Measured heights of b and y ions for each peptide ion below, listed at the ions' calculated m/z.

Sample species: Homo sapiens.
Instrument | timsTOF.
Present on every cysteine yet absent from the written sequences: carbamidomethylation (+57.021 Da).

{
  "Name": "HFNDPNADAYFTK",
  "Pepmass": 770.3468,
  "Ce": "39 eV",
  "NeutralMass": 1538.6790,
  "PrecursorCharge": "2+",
  "ions": [[744.356, 100, "y6"], [558.292, 92, "y4"], [911.364, 83, "b8"], [285.135, 73, "b2"], [629.329, 63, "y5"], [514.204, 62, "b4"], [395.229, 49, "y3"], [815.393, 46, "y7"], [1255.559, 40, "y11"], [796.337, 39, "b7"], [1292.533, 39, "b11"], [982.401, 26, "b9"], [1026.489, 10, "y9"]]
}

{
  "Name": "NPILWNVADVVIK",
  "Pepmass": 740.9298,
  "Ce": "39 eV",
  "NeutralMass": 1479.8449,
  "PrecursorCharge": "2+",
  "ions": [[325.187, 100, "b3"], [857.509, 59, "y8"], [1043.588, 59, "y9"], [644.398, 35, "y6"], [438.271, 29, "b4"], [743.466, 26, "y7"], [1156.672, 25, "y10"], [458.334, 24, "y4"], [260.197, 18, "y2"], [908.499, 17, "b8"], [624.350, 15, "b5"], [573.361, 14, "y5"], [1023.526, 14, "b9"], [837.462, 13, "b7"], [1269.757, 12, "y11"], [1221.663, 10, "b11"], [1366.809, 8, "y12"], [738.393, 7, "b6"], [359.265, 7, "y3"], [1122.594, 4, "b10"]]
}

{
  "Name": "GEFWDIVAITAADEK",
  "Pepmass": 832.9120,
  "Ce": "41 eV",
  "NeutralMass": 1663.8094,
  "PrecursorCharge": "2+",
  "ions": [[533.257, 100, "y5"], [462.219, 69, "y4"], [635.246, 54, "b5"], [818.425, 48, "y8"], [747.388, 43, "y7"], [1389.668, 42, "b13"], [1030.578, 39, "y10"], [634.304, 25, "y6"], [917.494, 23, "y9"], [1145.605, 20, "y11"]]
}

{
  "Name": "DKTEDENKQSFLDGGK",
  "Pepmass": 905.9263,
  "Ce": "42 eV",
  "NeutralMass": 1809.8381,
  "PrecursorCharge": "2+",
  "ions": [[376.183, 100, "y4"], [636.335, 98, "y6"], [474.219, 76, "b4"], [589.246, 74, "b5"], [261.156, 69, "y3"], [1093.564, 48, "y10"], [1222.606, 44, "y11"], [832.332, 39, "b7"], [960.427, 39, "b8"], [851.426, 35, "y8"]]
}

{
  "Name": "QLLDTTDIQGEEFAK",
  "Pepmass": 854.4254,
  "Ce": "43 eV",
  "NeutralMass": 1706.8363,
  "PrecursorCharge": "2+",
  "ions": [[365.218, 100, "y3"], [680.325, 93, "y6"], [242.150, 80, "b2"], [808.384, 74, "y7"], [623.304, 64, "y5"], [1036.495, 61, "y9"], [921.468, 59, "y8"], [1353.617, 56, "y12"], [1137.542, 51, "y10"], [494.261, 45, "y4"], [1466.701, 41, "y13"], [672.356, 40, "b6"], [787.383, 33, "b7"], [355.234, 32, "b3"], [470.261, 30, "b4"], [1238.590, 19, "y11"]]
}

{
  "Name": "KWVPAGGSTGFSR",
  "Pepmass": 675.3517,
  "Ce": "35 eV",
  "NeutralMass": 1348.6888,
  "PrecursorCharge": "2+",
  "ions": [[936.453, 100, "y10"], [414.250, 86, "b3"], [1035.522, 69, "y11"], [941.484, 50, "b10"], [711.342, 36, "y7"], [1221.601, 20, "y12"]]
}

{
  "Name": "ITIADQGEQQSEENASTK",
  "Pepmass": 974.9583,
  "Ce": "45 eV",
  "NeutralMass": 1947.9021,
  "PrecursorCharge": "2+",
  "ions": [[649.315, 100, "y6"], [642.346, 89, "b6"], [1307.571, 85, "y12"], [993.448, 70, "y9"], [865.390, 70, "y8"], [828.410, 69, "b8"], [778.358, 53, "y7"], [520.273, 52, "y5"], [514.287, 51, "b5"], [1435.630, 50, "y13"], [1084.527, 44, "b10"], [1621.694, 41, "y15"], [699.367, 30, "b7"], [1121.507, 21, "y10"]]
}